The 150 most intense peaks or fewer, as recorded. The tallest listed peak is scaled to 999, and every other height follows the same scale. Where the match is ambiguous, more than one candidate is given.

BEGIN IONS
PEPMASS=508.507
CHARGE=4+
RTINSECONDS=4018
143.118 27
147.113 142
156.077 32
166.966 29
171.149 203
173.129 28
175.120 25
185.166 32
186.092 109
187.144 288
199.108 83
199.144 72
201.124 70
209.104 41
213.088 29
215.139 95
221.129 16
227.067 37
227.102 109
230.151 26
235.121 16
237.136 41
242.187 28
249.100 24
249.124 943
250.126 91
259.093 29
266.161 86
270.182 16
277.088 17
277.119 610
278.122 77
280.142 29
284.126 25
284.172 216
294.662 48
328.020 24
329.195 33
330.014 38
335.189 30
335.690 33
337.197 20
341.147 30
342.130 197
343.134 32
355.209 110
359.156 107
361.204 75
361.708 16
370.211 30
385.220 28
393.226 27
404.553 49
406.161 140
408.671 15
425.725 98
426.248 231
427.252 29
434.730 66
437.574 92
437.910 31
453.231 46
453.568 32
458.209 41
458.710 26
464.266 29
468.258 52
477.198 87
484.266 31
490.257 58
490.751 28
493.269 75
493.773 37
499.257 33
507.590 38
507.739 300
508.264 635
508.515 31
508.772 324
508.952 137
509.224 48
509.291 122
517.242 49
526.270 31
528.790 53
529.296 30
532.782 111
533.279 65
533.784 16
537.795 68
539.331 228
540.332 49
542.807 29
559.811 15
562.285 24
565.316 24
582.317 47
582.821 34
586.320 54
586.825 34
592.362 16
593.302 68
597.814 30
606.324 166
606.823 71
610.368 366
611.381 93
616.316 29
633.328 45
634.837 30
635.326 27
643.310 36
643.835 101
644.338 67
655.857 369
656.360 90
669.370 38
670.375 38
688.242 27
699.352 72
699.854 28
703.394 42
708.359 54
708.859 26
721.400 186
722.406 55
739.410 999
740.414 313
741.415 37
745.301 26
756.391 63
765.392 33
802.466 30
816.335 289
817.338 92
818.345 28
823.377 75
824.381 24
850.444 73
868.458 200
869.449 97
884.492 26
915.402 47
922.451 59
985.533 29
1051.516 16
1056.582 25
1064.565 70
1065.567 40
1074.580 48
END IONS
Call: MKQEVEDSVTKLEETHK [confident]
Intensity explained: 18%
Cleavages seen: 12 of 16
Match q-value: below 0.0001
Source protein: GRIP and coiled-coil domain-containing protein 2 (Gcc2, Q8CHG3)
Location: 101-117
Organism: Mus musculus
Precursor neutral mass: 2029.999 Da
Order taken from the database: M1-E4
Ions assigned: y4-NH3^2 at 249.12, y2 at 284.17, y1 at 147.11, b3-NH3^2 at 186.09, y11^2 at 643.84, y2-H2O at 266.16, y8^2 at 493.27, y12-H2O^2 at 699.35, y11^2 isotope at 644.34, y6 at 756.39, y12^2 at 708.36, y10^2 at 586.32, b4 at 517.24, y8^2 isotope at 493.77, y5 at 643.31, y10^2 isotope at 586.83, y8-H2O^2 at 484.27, y11-H2O^2 at 634.84, y8 at 985.53, y9^2 at 542.81, b5 at 616.32, y3 at 385.22, y12-H2O^2 isotope at 699.85, y11-NH3^2 at 635.33, y12^2 isotope at 708.86, y7 at 884.49

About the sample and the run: Species sampled: Mus musculus. Sample details: material: primary hepatocytes; genotype: liver-specific Cluh knockout. Proteins were digested with trypsin. How were the spectra acquired? On Q Exactive, using HCD.